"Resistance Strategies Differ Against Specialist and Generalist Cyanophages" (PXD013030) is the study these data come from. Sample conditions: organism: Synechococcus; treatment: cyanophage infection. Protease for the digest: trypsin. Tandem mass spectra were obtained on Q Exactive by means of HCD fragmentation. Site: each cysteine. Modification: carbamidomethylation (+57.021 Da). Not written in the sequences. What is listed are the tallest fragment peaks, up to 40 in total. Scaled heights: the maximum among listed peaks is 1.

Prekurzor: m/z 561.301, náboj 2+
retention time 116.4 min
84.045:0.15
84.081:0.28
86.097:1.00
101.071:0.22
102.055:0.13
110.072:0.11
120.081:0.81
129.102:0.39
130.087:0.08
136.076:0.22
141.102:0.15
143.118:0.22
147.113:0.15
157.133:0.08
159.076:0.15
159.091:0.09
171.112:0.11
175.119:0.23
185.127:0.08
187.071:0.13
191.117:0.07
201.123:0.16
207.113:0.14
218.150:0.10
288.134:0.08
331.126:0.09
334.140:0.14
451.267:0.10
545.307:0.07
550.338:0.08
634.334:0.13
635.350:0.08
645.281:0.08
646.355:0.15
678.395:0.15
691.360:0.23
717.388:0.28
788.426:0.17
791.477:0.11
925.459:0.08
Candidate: SDQLQVIYR
Assignment confidence: 90%
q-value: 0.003
Cleavage: one end was not made by the enzyme
Order not fixed by the main ion series: S1-Q3, I7-Y8
Annotation:
  86.097 Imm-L/I
  175.119 y1
  136.076 Imm-Y
  101.071 Imm-Q
  678.395 y5
  84.045 Imm-Q-NH3
  791.477 y6
  451.267 y3
  331.126 b3
  550.338 y4